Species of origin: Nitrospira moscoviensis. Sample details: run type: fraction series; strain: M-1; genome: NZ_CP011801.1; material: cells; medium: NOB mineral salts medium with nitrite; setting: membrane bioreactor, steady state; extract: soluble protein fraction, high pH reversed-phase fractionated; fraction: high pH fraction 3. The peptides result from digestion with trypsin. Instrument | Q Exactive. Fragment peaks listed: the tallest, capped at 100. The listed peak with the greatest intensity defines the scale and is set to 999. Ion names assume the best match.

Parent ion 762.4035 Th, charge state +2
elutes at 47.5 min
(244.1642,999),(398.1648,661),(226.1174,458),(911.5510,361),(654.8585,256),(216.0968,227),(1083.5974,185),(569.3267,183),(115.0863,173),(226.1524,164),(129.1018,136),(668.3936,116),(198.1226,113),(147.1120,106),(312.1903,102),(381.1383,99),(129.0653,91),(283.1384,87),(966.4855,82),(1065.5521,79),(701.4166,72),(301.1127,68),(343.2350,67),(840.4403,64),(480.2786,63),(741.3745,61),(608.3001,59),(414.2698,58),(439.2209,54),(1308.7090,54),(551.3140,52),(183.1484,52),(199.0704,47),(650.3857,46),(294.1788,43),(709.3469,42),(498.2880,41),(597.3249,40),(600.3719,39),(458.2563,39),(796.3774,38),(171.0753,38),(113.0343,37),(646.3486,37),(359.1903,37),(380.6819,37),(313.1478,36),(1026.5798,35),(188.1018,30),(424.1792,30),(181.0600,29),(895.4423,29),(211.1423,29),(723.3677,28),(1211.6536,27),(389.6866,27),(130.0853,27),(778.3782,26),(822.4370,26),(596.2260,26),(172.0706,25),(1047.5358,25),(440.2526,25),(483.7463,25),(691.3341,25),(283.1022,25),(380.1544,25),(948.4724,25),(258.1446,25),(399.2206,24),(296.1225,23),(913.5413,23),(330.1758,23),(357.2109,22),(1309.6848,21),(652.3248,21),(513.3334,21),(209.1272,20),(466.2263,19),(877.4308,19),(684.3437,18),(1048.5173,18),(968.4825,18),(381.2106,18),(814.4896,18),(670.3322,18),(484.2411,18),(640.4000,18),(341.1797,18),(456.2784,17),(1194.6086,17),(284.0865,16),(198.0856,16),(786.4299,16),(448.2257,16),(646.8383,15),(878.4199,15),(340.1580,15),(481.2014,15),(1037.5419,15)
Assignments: 147.1120 y1, 244.1642 y2, 343.2350 y3, 414.2698 y4, 513.3334 y5, 600.3719 y6, 701.4166 y7, 814.4896 y8, 911.5510 y9, 456.2784 y9²⁺, 1026.5798 y10, 1083.5974 y11, 1211.6536 y12, 1308.7090 y13, 654.8585 y13²⁺, 216.0968 b2, 313.1478 b3, 129.1018 y1-H2O, 130.0853 y1-NH3, 226.1524 y2-H2O, 597.3249 y12-H2O²⁺, 646.3486 y13-NH3²⁺, 198.0856 b2-H2O, 199.0704 b2-NH3, 296.1225 b3-NH3, 424.1792 b4-NH3, 481.2014 b5-NH3, 596.2260 b6-NH3, 188.1018 a2, 183.1484 int(PI-CO), 198.1226 int(PQ-CO), 211.1423 int(PI), 226.1174 int(PQ), 258.1446 int(SVA), 283.1384 int(PQG), 294.1788 int(PIT-H2O), 301.1127 int(QGD), 312.1903 int(PIT), 340.1580 int(NPQ), 357.2109 int(SVAV), 359.1903 int(TSVA), 398.1648 int(PQGD), 399.2206 int(PITS), 498.2880 int(PITSV), 569.3267 int(PITSVA), 608.3001 int(PQGDPI)
Ranking:
#1 TNPQGDPITSVAVPK (prob. 99%)
Modified residues: none
Chemical formula: C66H110N18O23
Precursor mass error: -4.4 ppm
Matched intensity: 72%
Cleavages seen: 13 of 14
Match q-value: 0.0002
Protein: Pyruvate:ferredoxin oxidoreductase alpha subunit (forA, A0A0K2G835)
Residues: 8-22
Taxon: Nitrospira moscoviensis